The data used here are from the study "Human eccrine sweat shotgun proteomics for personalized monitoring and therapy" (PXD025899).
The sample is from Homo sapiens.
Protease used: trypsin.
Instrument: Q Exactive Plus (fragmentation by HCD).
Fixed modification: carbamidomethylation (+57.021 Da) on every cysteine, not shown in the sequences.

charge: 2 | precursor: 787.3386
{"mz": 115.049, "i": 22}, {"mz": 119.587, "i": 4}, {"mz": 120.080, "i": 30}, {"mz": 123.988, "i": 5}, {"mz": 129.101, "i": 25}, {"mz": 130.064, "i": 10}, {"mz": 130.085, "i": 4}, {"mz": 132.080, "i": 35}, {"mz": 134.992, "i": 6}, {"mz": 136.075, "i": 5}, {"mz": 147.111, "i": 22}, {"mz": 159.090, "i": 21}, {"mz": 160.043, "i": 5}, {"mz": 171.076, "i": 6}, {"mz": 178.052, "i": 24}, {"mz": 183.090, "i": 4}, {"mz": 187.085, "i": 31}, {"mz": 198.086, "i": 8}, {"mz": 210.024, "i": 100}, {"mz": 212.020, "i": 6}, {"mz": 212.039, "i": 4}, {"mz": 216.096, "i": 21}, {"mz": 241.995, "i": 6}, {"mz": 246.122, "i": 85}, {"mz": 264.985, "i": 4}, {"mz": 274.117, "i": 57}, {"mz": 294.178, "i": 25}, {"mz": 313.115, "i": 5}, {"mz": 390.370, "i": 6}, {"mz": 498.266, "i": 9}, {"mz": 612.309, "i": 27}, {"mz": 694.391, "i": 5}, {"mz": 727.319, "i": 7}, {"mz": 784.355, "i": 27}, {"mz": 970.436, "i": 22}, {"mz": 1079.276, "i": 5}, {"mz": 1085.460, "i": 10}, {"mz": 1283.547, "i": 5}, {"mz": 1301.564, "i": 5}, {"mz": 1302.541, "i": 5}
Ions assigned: 147.111 (y1 +K), 294.178 (y2 +F), 498.266 (y4 +GF), 612.309 (y5 +N), 784.355 (y7 +GD), 970.436 (y8 +W), 1085.460 (y9 +D), 274.117 (b2 +SW), 129.101 (y1-H2O), 130.085 (y1-NH3), 246.122 (a2), 198.086 (internal NT-H2O), 216.096 (internal NT), 120.080 (immonium F), 159.090 (immonium W)
Rank 1: SWNTDWGDNGFFK - almost certain, 99%
Chemical formula: C73H92N18O22
Theoretical neutral mass: 1572.6634 Da
Bonds covered: 8 of 12
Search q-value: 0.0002
Protein match: Cathepsin B (CTSB, P07858)
Residues: 299-311
Organism: Homo sapiens
Neutral mass: 1572.663 Da
Cleavage: one end was not made by the enzyme